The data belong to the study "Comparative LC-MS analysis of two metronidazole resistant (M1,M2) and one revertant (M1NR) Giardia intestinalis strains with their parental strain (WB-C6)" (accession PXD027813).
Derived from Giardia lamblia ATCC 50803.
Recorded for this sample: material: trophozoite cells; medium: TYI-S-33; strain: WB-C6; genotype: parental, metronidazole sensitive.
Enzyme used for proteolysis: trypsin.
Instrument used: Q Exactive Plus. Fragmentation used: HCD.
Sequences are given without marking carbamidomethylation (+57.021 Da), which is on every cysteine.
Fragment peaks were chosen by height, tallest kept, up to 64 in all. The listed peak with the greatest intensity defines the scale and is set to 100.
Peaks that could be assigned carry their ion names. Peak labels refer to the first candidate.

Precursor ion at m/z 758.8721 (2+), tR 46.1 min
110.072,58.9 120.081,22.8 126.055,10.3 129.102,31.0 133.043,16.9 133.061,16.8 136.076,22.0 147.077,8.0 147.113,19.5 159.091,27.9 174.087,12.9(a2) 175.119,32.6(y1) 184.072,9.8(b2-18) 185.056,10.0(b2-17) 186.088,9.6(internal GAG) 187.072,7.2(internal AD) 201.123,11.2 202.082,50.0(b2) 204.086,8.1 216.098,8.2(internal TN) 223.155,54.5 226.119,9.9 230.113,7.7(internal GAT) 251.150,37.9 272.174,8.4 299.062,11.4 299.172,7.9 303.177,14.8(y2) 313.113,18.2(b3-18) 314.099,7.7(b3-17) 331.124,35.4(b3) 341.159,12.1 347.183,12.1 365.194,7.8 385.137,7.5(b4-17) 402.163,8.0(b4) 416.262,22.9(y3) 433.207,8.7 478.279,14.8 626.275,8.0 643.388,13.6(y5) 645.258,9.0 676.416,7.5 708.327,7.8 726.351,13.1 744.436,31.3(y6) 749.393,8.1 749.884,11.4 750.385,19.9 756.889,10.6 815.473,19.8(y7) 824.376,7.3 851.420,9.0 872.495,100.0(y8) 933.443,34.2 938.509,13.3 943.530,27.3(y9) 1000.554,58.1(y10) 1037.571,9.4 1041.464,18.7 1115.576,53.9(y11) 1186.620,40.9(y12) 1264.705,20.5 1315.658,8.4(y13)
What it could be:
#1 NSEADGAGATNILQR, near certain, 99%
Theoretical neutral mass: 1515.7277 Da | Explained intensity: 49% | Bonds covered: 12 of 14 | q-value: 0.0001 | From protein: Coiled-coil protein (GL50803_00113677, A0A644F1V6) | Protein's organism: Giardia intestinalis | Stretches of unproven order: N1-S2, N11-I12